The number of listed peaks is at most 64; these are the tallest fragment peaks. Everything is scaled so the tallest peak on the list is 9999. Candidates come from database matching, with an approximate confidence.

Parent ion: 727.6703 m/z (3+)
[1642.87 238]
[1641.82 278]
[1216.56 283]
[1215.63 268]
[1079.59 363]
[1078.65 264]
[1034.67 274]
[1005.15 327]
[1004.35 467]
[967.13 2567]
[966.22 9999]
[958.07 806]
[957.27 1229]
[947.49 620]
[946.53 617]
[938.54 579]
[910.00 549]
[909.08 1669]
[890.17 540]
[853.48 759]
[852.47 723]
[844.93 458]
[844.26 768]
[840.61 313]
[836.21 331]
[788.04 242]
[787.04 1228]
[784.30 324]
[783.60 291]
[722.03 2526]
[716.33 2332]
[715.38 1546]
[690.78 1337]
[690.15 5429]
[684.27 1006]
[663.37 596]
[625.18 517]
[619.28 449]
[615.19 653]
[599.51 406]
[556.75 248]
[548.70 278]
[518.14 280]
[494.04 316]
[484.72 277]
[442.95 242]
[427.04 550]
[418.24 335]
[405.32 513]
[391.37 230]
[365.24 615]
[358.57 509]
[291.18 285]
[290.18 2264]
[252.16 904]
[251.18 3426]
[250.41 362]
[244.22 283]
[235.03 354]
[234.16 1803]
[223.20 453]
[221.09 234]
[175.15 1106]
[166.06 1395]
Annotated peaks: 175.15: y1 +R | 290.18: y2 +D | 518.14: y4 +LN[Deamidated] | 619.28: y5 +T | 716.33: y6 +P | 853.48: y7 +H | 484.72: y8^2 +D | 787.04: y13^2 | 909.08: y15^2 +ED | 966.22: y16^2 +N | 1034.67: y17^2 +H | 690.15: y17^3 | 251.18: b2 +IH | 365.24: b3 +N | 938.54: b8 | 946.53: b16^2 | 1078.65: y9-H2O | 1079.59: y9-NH3 | 684.27: y17-H2O^3 | 234.16: b2-NH3 | 223.20: a2 | 957.27: y16-H2O^2 or y16-NH3^2 | 722.03: precursor-H2O^3
Hits: {"IHNEDNSQFKDHPTLN[Deamidated]DR": 0.98}
Modified residues: deamidation on N16; Formula: C91H137N29O34; Share of listed intensity explained: 63%; Protein match: Serine/threonine-protein kinase tousled-like 2 (TLK2, Q86UE8); Taxon: Homo sapiens; Neutral mass: 2179.989 Da; Order not fixed by the main ion series: E4-D5, N6-Q8, F9-K10, L15-N16

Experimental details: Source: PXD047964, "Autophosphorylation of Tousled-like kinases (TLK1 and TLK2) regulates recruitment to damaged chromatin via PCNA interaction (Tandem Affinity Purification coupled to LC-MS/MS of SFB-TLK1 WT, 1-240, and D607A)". The sample is from Homo sapiens. Conditions of this sample: strain: HEK293T; material: cells; treatment: tandem affinity purification with SFB-TLK1 bait; extract: streptavidin and S-protein affinity purified complexes. The protein sample was treated with trypsin for digestion. Instrument = Orbitrap Fusion Lumos. Fragment m/z values are accurate only to about 0.5.